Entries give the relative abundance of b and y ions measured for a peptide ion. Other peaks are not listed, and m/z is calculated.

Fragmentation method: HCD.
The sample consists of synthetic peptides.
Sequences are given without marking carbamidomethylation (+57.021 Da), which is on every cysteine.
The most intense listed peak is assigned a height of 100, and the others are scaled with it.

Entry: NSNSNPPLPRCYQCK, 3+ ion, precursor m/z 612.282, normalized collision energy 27
147.1128 | 7 y1
202.0822 | 15 b2
307.1435 | 4 y2
316.1252 | 3 b3
403.1572 | 3 b4
506.2286 | 3 y7++
562.7706 | 1 y8++
611.2970 | 12 y9++
659.8234 | 100 y10++
716.8448 | 15 y11++
760.3608 | 29 y12++
817.3823 | 27 y13++
844.8670 | 1 b14++
860.8983 | 9 y14++
1011.4499 | 4 y7
1221.5867 | 2 y9

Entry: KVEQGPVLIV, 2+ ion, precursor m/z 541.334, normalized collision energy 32
118.0863 | 9 y1
231.1703 | 40 y2
320.1767 | 6 b6++
344.2544 | 2 y3
357.2133 | 3 b3
369.7109 | 4 b7++
426.2529 | 2 b8++
485.2718 | 3 b4
542.2933 | 10 b5
639.3461 | 2 b6
738.4145 | 64 b7
851.4985 | 100 b8
964.5826 | 9 b9

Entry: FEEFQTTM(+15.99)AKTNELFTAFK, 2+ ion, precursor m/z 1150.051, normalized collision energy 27
147.1128 | 34 y1
277.1183 | 65 b2
294.1812 | 100 y2
365.2183 | 68 y3
406.1609 | 84 b3
466.2660 | 81 y4
553.2293 | 30 b4
613.3344 | 67 y5
681.2878 | 37 b5
726.4185 | 31 y6
809.9109 | 25 y14++
873.9402 | 33 y15++
883.3832 | 22 b7
917.4218 | 17 b15++
947.4744 | 64 y16++
1011.9957 | 71 y17++
1070.5516 | 72 y9
1198.6466 | 36 y10
1269.6837 | 58 y11
1416.7191 | 36 y12
1517.7668 | 33 y13
1618.8146 | 46 y14
1746.8730 | 21 y15

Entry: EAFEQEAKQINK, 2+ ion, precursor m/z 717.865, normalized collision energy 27
147.1128 | 30 y1
201.0870 | 42 b2
261.1557 | 86 y2
348.1554 | 25 b3
374.2398 | 26 y3
477.1980 | 19 b4
479.7694 | 14 y8++
502.2984 | 30 y4
531.2485 | 5 b9++
544.2908 | 25 y9++
587.7906 | 2 b10++
605.2566 | 13 b5
617.8250 | 100 y10++
630.3933 | 26 y5
644.8120 | 4 b11++
653.3435 | 33 y11++
701.4304 | 45 y6
734.2991 | 13 b6
805.3363 | 12 b7
830.4730 | 40 y7
933.4312 | 8 b8
958.5316 | 34 y8
1061.4899 | 17 b9
1087.5742 | 29 y9
1174.5739 | 25 b10
1234.6426 | 10 y10
1288.6168 | 11 b11

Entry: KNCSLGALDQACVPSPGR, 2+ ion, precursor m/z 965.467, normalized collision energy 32
175.1190 | 6 y1
243.1452 | 6 b2
329.1932 | 19 y3
403.1758 | 4 b3
416.2252 | 4 y4
513.2780 | 100 y5
603.2919 | 11 b5
612.3464 | 16 y6
731.3505 | 14 b7
772.3770 | 18 y7
843.4141 | 19 y8
844.4346 | 16 b8
959.4615 | 20 b9
971.4727 | 47 y9
1086.4996 | 31 y10
1087.5200 | 14 b10
1158.5571 | 5 b11
1199.5837 | 33 y11
1270.6208 | 18 y12
1327.6423 | 76 y13
1417.6562 | 17 b13
1440.7263 | 13 y14
1527.7584 | 14 y15
1687.7891 | 5 y16